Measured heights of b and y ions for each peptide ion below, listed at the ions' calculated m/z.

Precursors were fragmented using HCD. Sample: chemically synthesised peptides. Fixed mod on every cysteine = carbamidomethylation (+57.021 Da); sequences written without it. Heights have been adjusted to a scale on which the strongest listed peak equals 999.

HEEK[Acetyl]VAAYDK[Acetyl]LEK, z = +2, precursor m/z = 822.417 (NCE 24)
• 147.1128 → 210 (y1),
• 267.1088 → 999 (b2),
• 276.1554 → 200 (y2),
• 389.2395 → 110 (y3),
• 396.1514 → 220 (b3),
• 559.3450 → 310 (y4),
• 566.2569 → 450 (b4),
• 628.3013 → 110 (b10^2),
• 665.3253 → 749 (b5),
• 674.3719 → 210 (y5),
• 684.8433 → 50 (b11^2),
• 736.3624 → 350 (b6),
• 749.3646 → 30 (b12^2),
• 753.8879 → 140 (y12^2),
• 807.3995 → 300 (b7),
• 837.4352 → 300 (y6),
• 908.4724 → 430 (y7),
• 970.4629 → 150 (b8),
• 979.5095 → 909 (y8),
• 1078.5779 → 400 (y9),
• 1085.4899 → 240 (b9),
• 1248.6835 → 300 (y10),
• 1255.5953 → 170 (b10),
• 1368.6794 → 180 (b11),
• 1377.7261 → 749 (y11),
• 1497.7220 → 160 (b12),
• 1506.7687 → 210 (y12)

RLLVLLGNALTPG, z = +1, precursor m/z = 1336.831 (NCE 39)
• 173.0921 → 999 (y2),
• 270.1924 → 437 (b2),
• 274.1397 → 312 (y3),
• 383.2765 → 937 (b3),
• 482.3449 → 874 (b4),
• 595.4290 → 562 (b5),
• 765.5345 → 812 (b7),
• 879.5775 → 874 (b8),
• 950.6146 → 437 (b9),
• 1063.6986 → 437 (b10)

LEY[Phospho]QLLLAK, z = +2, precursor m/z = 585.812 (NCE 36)
• 147.1128 → 639 (y1),
• 218.1499 → 999 (y2),
• 243.1339 → 509 (b2),
• 331.2340 → 789 (y3),
• 444.3181 → 500 (y4),
• 486.1636 → 310 (b3),
• 557.4021 → 290 (y5),
• 614.2222 → 639 (b4),
• 685.4607 → 130 (y6),
• 727.3062 → 490 (b5),
• 840.3903 → 170 (b6),
• 928.4904 → 490 (y7),
• 1057.5330 → 270 (y8)

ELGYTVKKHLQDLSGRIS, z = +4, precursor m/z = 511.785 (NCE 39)
• 106.0499 → 190 (y1),
• 110.0706 → 539 (immonium H),
• 219.1339 → 20 (y2),
• 243.1339 → 110 (b2),
• 260.1479 → 20 (y5^2),
• 300.1554 → 40 (b3),
• 375.2350 → 30 (y3),
• 432.2565 → 410 (y4),
• 519.2885 → 999 (y5),
• 527.9739 → 40 (y14^3),
• 557.3018 → 20 (b15^3),
• 563.3042 → 140 (y10^2),
• 582.3283 → 60 (y15^3),
• 585.3375 → 30 (b10^2),
• 601.3355 → 60 (y16^3),
• 627.3517 → 120 (y11^2),
• 632.3726 → 270 (y6),
• 691.3992 → 140 (y12^2),
• 740.9333 → 80 (y13^2),
• 747.3995 → 260 (y7),
• 791.4572 → 120 (y14^2),
• 875.4581 → 150 (y8),
• 901.4996 → 30 (y16^2),
• 988.5422 → 90 (y9),
• 1125.6011 → 80 (y10)

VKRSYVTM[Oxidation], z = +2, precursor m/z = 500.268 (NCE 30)
• 166.0532 → 949 (y1),
• 228.1707 → 10 (b2),
• 267.1009 → 999 (y2),
• 366.1693 → 40 (y3),
• 367.2214 → 80 (b6^2),
• 384.2718 → 70 (b3),
• 417.7452 → 240 (b7^2),
• 450.7340 → 130 (y7^2),
• 471.3038 → 20 (b4),
• 634.3671 → 180 (b5),
• 733.4355 → 959 (b6),
• 772.3658 → 150 (y6),
• 834.4832 → 350 (b7),
• 900.4608 → 50 (y7)

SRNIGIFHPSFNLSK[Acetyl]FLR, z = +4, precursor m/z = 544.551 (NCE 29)
• 175.1190 → 90 (y1),
• 218.1394 → 10 (y3^2),
• 264.6481 → 10 (b5^2),
• 288.2030 → 100 (y2),
• 303.1921 → 40 (y4^2),
• 346.7081 → 40 (y5^2),
• 403.2502 → 10 (y6^2),
• 435.2714 → 370 (y3),
• 463.2538 → 70 (b8^2),
• 511.7802 → 10 (b9^2),
• 528.2889 → 50 (b5),
• 555.2961 → 70 (b10^2),
• 605.3770 → 450 (y4),
• 628.8304 → 160 (b11^2),
• 641.3729 → 30 (b6),
• 685.8518 → 999 (b12^2),
• 692.4090 → 460 (y5),
• 742.3939 → 250 (b13^2),
• 785.9099 → 110 (b14^2),
• 788.4413 → 60 (b7),
• 805.4930 → 40 (y6),
• 925.5002 → 180 (b8)

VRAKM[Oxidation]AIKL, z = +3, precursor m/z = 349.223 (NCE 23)
• 132.1019 → 452 (y1),
• 228.1581 → 113 (b4^2),
• 256.1768 → 113 (b2),
• 260.1969 → 320 (y2),
• 296.1804 → 151 (y5^2),
• 301.6758 → 189 (b5^2),
• 327.2139 → 94 (b3),
• 337.1943 → 151 (b6^2),
• 360.2278 → 38 (y6^2),
• 373.2809 → 170 (y3),
• 393.7364 → 320 (b7^2),
• 395.7464 → 38 (y7^2),
• 444.3181 → 471 (y4),
• 455.3089 → 999 (b4),
• 457.7838 → 698 (b8^2),
• 473.7970 → 132 (y8^2),
• 591.3535 → 94 (y5),
• 602.3443 → 57 (b5),
• 673.3814 → 94 (b6),
• 786.4655 → 320 (b7)

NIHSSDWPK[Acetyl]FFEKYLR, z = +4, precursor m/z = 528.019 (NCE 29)
• 175.1190 → 20 (y1),
• 290.1843 → 20 (y4^2),
• 365.1932 → 40 (b3),
• 420.6854 → 30 (b7^2),
• 423.9045 → 280 (y9^3),
• 428.2398 → 10 (y6^2),
• 451.2664 → 40 (y3),
• 485.9310 → 20 (y10^3),
• 501.7740 → 50 (y7^2),
• 579.3613 → 30 (y4),
• 586.8268 → 150 (y8^2),
• 635.3531 → 999 (y9^2),
• 654.2842 → 260 (b6),
• 708.4039 → 20 (y5),
• 728.3928 → 40 (y10^2),
• 840.3635 → 40 (b7),
• 855.4723 → 50 (y6),
• 1002.5407 → 100 (y7),
• 1172.6462 → 20 (y8)

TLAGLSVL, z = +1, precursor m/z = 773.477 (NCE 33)
• 215.1390 → 529 (b2),
• 231.1703 → 160 (y2),
• 286.1761 → 220 (b3),
• 318.2024 → 90 (y3),
• 343.1976 → 999 (b4),
• 456.2816 → 290 (b5),
• 543.3137 → 200 (b6),
• 642.3821 → 90 (b7)

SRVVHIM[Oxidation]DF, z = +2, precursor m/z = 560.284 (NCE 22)
• 166.0863 → 50 (y1),
• 244.1404 → 20 (b2),
• 281.1132 → 50 (y2),
• 290.1717 → 40 (b5^2),
• 343.2088 → 30 (b3),
• 346.7137 → 80 (b6^2),
• 420.2314 → 939 (b7^2),
• 428.1486 → 390 (y3),
• 438.7178 → 140 (y7^2),
• 442.2773 → 320 (b4),
• 477.7449 → 999 (b8^2),
• 541.2327 → 250 (y4),
• 579.3362 → 500 (b5),
• 678.2916 → 260 (y5),
• 692.4202 → 519 (b6),
• 777.3600 → 30 (y6),
• 839.4556 → 40 (b7),
• 876.4284 → 70 (y7),
• 954.4825 → 20 (b8)

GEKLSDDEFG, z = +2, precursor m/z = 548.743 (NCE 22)
• 187.0713 → 50 (b2),
• 223.1077 → 500 (y2),
• 315.1663 → 30 (b3),
• 352.1503 → 20 (y3),
• 428.2504 → 80 (b4),
• 437.6931 → 140 (b8^2),
• 467.1772 → 20 (y4),
• 511.2273 → 340 (b9^2),
• 515.2824 → 70 (b5),
• 582.2042 → 30 (y5),
• 630.3093 → 50 (b6),
• 669.2362 → 30 (y6),
• 745.3363 → 60 (b7),
• 782.3203 → 40 (y7),
• 874.3788 → 999 (b8),
• 910.4153 → 60 (y8),
• 1021.4473 → 10 (b9)

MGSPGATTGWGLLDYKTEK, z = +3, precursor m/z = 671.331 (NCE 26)
• 147.1128 → 70 (y1),
• 189.0692 → 190 (b2),
• 276.1013 → 250 (b3),
• 334.6843 → 30 (y5^2),
• 377.2031 → 50 (y3),
• 392.1978 → 30 (y6^2),
• 448.7398 → 40 (y7^2),
• 501.2126 → 30 (b6),
• 505.2980 → 40 (y4),
• 533.7926 → 30 (y9^2),
• 626.8323 → 30 (y10^2),
• 655.3430 → 60 (y11^2),
• 668.3614 → 60 (y5),
• 705.8668 → 70 (y12^2),
• 756.3907 → 100 (y13^2),
• 783.3883 → 120 (y6),
• 791.9092 → 110 (y14^2),
• 820.4199 → 290 (y15^2),
• 868.9464 → 999 (y16^2),
• 896.4724 → 140 (y7),
• 912.4623 → 110 (y17^2),
• 940.9731 → 370 (y18^2),
• 1066.5779 → 90 (y9),
• 1309.6787 → 40 (y11)

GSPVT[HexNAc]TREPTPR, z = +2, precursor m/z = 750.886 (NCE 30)
• 175.1190 → 80 (y1),
• 242.1135 → 10 (b3),
• 272.1717 → 160 (y2),
• 341.1819 → 20 (b4),
• 470.2722 → 999 (y4),
• 580.7990 → 50 (y8^2),
• 599.3148 → 60 (y5),
• 678.8595 → 240 (y10^2),
• 722.3755 → 30 (y11^2),
• 902.4578 → 30 (b7),
• 1031.5004 → 649 (b8),
• 1229.6008 → 60 (b10)